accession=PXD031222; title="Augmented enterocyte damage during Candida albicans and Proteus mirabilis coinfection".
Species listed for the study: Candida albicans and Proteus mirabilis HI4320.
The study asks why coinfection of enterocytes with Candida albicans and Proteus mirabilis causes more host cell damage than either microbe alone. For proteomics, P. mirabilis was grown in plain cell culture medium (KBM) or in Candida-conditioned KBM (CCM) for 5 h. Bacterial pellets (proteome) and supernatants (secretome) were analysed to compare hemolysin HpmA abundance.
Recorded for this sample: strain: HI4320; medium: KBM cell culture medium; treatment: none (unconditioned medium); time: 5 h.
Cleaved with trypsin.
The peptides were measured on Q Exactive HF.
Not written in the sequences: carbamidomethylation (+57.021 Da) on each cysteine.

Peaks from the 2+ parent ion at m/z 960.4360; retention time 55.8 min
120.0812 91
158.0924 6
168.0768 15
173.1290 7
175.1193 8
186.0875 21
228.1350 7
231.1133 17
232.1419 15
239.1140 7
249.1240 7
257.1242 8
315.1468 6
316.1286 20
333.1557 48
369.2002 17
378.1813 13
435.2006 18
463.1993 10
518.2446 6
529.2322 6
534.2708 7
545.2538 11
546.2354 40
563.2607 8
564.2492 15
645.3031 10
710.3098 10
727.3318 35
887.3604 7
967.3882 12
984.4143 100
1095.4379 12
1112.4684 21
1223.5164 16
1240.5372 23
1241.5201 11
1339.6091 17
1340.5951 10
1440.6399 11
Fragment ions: y1 175.1193; y2 232.1419; y3 369.2002; y4 529.2322; y6 727.3318; y7 887.3604; y8 984.4143; y9 1112.4684; y10 1240.5372; y11 1339.6091; y12 1440.6399; b2 186.0875; b3 333.1557; y6-NH3 710.3098; y8-NH3 967.3882; y9-NH3 1095.4379; y10-NH3 1223.5164; b2-H2O 168.0768; b3-H2O 315.1468; b3-NH3 316.1286; b4-NH3 463.1993; b5-H2O 563.2607; b5-NH3 564.2492; a2 158.0924; int VQ 228.1350; int FT-H2O 231.1133; int FT 249.1240; int QQ 257.1242; immonium F 120.0812
Proposed sequence: QGFFTVQQPCPTCHGR
Est. probability: 99%
Next best: none
Mods: only the fixed ones
Elemental formula: C82H122N26O24S2
Matched intensity: 81%
From protein: Chaperone protein DnaJ (dnaJ, B4F2V6)
Position in protein: 176-191
Taxon: Proteus mirabilis
Order not shown by the fragments: Q1-G2, P11-T12